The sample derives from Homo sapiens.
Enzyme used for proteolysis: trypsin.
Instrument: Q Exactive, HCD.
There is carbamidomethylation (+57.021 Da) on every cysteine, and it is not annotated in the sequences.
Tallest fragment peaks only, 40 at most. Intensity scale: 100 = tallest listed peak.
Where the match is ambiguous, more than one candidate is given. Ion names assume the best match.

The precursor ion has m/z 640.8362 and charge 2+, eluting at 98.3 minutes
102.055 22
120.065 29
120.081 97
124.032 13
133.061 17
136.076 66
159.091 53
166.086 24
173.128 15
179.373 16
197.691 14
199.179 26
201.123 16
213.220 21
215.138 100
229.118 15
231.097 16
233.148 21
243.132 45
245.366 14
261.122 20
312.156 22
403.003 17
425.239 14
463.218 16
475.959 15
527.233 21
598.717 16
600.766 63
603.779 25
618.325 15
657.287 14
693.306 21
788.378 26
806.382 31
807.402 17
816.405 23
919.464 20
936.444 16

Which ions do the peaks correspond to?
y1 at 120.065, y2 at 233.148, b2 at 231.097, b6 at 693.306, b7 at 806.382, b8 at 919.464, y1-H2O at 102.055, y2-H2O at 215.138, b7-H2O at 788.378, LDSF internal at 463.218, imm. F at 120.081

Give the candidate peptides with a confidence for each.
TELDSFLIEIT
Conf.: 99%

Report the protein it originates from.
6-phosphogluconate dehydrogenase, decarboxylating (PGD, P52209), residues 226 to 236.